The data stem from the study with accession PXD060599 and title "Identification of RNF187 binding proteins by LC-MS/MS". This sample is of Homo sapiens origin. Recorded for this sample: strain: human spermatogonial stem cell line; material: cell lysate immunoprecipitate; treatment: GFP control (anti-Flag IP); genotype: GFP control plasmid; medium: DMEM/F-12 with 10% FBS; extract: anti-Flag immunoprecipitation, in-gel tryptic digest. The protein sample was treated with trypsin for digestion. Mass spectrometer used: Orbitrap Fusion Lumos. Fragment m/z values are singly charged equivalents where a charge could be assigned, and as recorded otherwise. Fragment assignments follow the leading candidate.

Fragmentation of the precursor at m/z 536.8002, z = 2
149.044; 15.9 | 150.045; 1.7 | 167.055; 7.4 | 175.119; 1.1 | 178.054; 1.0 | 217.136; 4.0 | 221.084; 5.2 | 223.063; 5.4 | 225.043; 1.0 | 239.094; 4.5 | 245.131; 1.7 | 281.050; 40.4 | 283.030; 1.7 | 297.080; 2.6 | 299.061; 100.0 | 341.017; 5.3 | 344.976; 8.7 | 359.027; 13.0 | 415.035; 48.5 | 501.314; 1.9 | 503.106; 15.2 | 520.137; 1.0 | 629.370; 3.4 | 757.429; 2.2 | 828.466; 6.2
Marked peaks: y1 at 175.119, y4 at 501.314, y5 at 629.370, y6 at 757.429, y7 at 828.466, b2 at 245.131, a2 at 217.136
Proposed peptides:
1) MLAQQAVK(fo)R (prob. 0.35)